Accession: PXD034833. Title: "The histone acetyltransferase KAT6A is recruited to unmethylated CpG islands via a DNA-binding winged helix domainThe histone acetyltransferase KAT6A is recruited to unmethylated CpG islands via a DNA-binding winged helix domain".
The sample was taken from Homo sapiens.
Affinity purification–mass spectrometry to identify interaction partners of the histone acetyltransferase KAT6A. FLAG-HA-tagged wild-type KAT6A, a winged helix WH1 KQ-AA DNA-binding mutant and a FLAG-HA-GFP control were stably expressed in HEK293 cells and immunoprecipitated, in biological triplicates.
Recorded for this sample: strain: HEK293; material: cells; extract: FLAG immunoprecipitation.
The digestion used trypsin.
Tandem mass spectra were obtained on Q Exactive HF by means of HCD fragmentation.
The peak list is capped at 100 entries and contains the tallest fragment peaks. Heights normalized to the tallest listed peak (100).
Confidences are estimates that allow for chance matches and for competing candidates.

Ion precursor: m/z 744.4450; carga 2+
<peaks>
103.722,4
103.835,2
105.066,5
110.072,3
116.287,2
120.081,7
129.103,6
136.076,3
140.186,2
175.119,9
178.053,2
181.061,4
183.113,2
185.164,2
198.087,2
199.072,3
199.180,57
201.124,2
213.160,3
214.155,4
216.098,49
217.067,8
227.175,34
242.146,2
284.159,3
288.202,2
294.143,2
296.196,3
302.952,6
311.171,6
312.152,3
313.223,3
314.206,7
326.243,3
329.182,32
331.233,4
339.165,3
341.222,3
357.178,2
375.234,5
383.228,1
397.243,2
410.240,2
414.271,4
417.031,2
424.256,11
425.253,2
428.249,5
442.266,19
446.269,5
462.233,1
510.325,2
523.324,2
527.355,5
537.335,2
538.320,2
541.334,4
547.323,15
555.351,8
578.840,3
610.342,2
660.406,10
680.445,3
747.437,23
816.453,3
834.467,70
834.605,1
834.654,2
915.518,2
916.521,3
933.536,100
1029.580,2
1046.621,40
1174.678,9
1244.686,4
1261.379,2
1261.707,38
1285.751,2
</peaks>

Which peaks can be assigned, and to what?
175.119 = y1; 288.202 = y2; 375.234 = y3; 446.269 = y4; 547.323 = y5; 660.406 = y6; 747.437 = y7; 834.467 = y8; 933.536 = y9; 1046.621 = y10; 1174.678 = y11; 1261.707 = y12; 227.175 = b2; 314.206 = b3; 442.266 = b4; 555.351 = b5; 816.453 = y8-H2O; 915.518 = y9-H2O; 916.521 = y9-NH3; 578.840 = y11-H2O++; 1244.686 = y12-NH3; 296.196 = b3-H2O; 424.256 = b4-H2O; 537.335 = b5-H2O; 538.320 = b5-NH3; 199.180 = a2; 414.271 = a4; 527.355 = a5; 183.113 = int IS-H2O; 185.164 = int IV-CO; 198.087 = int SQ-H2O; 201.124 = int IS; 213.160 = int IV; 216.098 = int SQ; 311.171 = int ISQ-H2O; 329.182 = int ISQ; 428.249 = int SQIV

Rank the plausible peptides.
LISQIVSSITASLR (secure)

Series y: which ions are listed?
y1, y2, y3, y4, y5, y6, y7, y8, y9, y10, y11 and y12.

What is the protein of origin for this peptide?
Tubulin alpha-1B chain (TUBA1B, P68363), residues 230 to 243; it is shared, with other genes numbering 4.